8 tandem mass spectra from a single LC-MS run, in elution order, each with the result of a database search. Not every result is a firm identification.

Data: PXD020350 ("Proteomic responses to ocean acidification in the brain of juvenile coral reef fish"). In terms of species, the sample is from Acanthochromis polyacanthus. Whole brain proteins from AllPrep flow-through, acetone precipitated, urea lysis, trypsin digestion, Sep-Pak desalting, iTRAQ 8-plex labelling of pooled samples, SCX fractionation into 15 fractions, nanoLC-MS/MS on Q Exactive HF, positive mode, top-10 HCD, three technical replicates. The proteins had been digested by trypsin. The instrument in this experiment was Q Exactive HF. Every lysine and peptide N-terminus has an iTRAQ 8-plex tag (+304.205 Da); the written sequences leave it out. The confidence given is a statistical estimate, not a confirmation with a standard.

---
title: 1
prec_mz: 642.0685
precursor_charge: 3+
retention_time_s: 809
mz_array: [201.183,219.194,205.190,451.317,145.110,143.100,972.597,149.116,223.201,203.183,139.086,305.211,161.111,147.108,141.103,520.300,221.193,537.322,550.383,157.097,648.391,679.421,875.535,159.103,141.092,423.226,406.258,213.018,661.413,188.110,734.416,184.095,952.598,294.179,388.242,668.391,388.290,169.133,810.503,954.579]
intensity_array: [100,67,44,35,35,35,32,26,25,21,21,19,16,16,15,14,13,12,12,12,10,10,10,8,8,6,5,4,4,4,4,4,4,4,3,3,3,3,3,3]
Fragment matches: none made
Peptide: none found

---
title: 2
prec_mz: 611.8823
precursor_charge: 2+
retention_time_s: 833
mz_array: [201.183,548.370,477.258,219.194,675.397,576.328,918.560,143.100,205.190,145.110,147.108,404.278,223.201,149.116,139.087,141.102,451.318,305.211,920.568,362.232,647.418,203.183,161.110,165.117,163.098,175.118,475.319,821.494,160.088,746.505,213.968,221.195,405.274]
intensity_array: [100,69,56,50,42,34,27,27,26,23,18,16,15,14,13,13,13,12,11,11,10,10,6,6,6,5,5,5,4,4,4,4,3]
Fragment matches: none made
Peptide: unidentified

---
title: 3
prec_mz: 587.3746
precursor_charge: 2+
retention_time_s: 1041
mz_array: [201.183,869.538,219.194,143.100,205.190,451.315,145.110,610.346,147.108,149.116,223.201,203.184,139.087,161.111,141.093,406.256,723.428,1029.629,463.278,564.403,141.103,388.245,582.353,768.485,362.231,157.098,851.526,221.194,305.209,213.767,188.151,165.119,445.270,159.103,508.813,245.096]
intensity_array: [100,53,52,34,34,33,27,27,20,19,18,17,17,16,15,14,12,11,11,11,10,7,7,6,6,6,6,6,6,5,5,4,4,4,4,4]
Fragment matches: none made
Peptide: no peptide assigned

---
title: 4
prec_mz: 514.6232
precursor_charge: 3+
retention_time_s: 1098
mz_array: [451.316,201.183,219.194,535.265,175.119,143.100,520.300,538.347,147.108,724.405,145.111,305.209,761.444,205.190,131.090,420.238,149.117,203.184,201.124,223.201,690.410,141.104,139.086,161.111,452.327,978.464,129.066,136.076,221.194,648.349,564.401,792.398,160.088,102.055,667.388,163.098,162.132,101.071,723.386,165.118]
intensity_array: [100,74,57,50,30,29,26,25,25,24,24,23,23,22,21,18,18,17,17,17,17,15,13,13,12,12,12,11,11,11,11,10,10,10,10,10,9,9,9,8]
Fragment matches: none made
Peptide: unknown

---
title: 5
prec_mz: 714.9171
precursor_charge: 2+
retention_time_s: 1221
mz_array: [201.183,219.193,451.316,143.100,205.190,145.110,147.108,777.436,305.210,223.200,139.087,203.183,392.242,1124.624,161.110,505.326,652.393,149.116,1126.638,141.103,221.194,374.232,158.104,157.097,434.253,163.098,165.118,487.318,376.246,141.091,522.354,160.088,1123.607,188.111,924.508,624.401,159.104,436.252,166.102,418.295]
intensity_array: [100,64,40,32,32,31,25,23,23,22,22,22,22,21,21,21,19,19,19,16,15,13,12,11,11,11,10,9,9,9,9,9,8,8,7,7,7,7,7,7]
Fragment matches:
- y1, 451.316
- y5, 777.436
- intact tag, 305.210
- b1, 392.242
- b2, 505.326
- b3, 652.393
- b2-18, 487.318
- y6, 924.508
- a3, 624.401
Peptide: SIFPGGDK (65%) / other (35%)

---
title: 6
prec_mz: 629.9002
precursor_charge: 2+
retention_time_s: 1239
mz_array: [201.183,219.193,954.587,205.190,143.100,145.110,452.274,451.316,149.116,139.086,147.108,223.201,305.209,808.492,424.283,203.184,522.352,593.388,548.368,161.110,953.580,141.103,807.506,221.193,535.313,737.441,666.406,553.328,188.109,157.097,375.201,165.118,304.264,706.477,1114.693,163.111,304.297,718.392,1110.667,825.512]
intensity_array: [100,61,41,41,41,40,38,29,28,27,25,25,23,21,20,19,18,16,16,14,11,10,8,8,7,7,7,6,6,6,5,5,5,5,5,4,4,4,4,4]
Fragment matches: none made
Peptide: unknown

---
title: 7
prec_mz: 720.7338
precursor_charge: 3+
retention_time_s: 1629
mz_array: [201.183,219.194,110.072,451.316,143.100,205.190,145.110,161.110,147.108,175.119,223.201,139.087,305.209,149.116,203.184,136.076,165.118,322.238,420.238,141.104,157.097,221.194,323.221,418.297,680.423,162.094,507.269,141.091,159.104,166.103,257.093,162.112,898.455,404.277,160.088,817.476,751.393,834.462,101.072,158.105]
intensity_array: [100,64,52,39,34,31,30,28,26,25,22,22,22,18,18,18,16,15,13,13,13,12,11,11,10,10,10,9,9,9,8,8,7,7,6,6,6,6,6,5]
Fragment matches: none made
Peptide: not identified

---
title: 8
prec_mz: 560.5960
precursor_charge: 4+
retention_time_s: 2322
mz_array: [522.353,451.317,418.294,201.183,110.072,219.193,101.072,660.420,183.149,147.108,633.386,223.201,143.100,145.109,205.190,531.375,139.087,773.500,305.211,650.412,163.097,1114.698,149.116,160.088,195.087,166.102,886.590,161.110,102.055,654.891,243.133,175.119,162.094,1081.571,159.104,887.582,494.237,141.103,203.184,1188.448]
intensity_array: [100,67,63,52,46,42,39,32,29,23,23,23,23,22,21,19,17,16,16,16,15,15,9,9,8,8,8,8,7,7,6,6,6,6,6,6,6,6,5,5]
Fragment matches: none made
Peptide: none found